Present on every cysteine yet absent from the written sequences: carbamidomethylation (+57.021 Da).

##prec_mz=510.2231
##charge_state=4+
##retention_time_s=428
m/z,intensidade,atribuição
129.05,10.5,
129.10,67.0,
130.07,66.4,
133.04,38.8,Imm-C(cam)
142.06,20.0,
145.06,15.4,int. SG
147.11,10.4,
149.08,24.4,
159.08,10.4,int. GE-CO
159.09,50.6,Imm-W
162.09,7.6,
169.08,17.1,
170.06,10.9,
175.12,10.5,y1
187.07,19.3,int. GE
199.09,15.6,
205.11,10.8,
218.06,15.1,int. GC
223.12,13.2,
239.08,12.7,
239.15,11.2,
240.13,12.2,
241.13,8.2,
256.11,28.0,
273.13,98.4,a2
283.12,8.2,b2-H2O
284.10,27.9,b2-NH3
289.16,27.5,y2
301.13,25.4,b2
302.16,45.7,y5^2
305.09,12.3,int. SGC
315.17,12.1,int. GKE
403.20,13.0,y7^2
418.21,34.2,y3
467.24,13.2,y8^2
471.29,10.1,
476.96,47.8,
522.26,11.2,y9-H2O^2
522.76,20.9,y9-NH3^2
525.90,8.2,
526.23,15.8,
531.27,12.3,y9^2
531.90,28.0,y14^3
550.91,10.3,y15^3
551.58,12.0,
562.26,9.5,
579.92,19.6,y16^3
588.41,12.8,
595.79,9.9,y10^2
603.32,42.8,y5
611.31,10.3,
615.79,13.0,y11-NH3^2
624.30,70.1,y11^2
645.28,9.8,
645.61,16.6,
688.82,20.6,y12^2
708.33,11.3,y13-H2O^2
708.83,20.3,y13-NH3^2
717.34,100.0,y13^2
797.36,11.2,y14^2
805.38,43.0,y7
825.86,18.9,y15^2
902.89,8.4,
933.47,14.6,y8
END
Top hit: NWSGCGEGEQKSN[+0.9840]GKENR (0.98)
Molecular formula: C80H124N28O33S
Calculated monoisotopic mass: 2036.8606 Da
Error: +1.3 ppm
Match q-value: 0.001
Species: Mus musculus
Measured neutral mass: 2036.863 Da

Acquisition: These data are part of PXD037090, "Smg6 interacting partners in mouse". The sample originates from Mus musculus. Conditions of this sample: material: testis lysate; treatment: immunoprecipitation with anti-SMG6. Digest: trypsin. Spectra were recorded on LTQ Orbitrap Elite using HCD fragmentation.